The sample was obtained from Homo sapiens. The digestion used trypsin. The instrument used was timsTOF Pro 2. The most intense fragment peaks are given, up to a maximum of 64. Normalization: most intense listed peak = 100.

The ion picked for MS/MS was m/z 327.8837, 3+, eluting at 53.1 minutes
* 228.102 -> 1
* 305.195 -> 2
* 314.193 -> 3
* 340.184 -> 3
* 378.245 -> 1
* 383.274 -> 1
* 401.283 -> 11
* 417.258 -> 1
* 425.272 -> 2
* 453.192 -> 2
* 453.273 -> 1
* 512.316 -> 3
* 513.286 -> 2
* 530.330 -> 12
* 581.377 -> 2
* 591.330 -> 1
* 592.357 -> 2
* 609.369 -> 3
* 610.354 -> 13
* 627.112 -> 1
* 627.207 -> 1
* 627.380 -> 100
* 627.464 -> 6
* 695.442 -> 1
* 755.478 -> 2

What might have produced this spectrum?
LLKPELLR
Match confidence: secure, 98%
Next best: n/a

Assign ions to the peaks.
305.195 y5-18^2+; 314.193 y5^2+; 340.184 int. PEL; 378.245 y6^2+; 383.274 y3-18; 401.283 y3; 453.273 int. PELL; 512.316 y4-18; 530.330 y4; 581.377 b5; 609.369 y5-18; 610.354 y5-17; 627.380 y5; 755.478 y6

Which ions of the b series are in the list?
b5.

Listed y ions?
y3, y4, y5 and y6.

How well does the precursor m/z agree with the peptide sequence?
Taking 327.8867 as the calculated m/z, the error equals -9.1 ppm.

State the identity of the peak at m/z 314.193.
mz=314.193; ion=y5^2+; description=the last 5 residues (PELLR), charge 2+